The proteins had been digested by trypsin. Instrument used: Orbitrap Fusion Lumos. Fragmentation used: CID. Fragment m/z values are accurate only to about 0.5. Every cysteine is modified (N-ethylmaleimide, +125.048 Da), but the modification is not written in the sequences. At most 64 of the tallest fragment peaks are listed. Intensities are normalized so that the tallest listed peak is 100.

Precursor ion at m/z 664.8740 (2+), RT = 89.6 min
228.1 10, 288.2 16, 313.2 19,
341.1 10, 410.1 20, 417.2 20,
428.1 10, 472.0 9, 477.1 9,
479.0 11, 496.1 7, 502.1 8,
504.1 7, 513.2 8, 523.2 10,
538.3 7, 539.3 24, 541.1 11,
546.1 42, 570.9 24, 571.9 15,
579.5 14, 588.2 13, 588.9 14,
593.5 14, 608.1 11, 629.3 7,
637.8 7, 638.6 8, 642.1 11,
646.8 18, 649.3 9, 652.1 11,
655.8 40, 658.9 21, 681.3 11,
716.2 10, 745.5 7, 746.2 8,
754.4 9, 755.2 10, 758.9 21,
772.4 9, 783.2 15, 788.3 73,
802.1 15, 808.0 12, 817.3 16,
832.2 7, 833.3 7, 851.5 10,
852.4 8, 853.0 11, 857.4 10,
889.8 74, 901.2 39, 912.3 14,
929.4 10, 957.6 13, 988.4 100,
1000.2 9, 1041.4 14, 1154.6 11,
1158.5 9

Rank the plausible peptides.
{"IGGLSLELEELR": "very high, 99%"}

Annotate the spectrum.
  228.1 b3
  288.2 y2
  313.2 a4
  341.1 b4
  410.1 b5-18
  417.2 y3
  428.1 b5
  523.2 b6-18
  541.1 b6
  546.1 y4
  652.1 b7-18
  655.8 precursor-18^2+
  783.2 b8
  788.3 y6
  901.2 y7
  912.3 b9
  988.4 y8
  1041.4 b10
  1154.6 b11
  1158.5 y10

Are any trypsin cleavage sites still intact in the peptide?
Missed cleavages: none.

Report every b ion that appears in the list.
b3, b4, b5, b6, b8, b9, b10 and b11.

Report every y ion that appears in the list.
y2, y3, y4, y6, y7, y8 and y10.

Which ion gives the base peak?
m/z 988.4 is identified as y8, representing the last 8 residues (SLELEELR), charge 1+.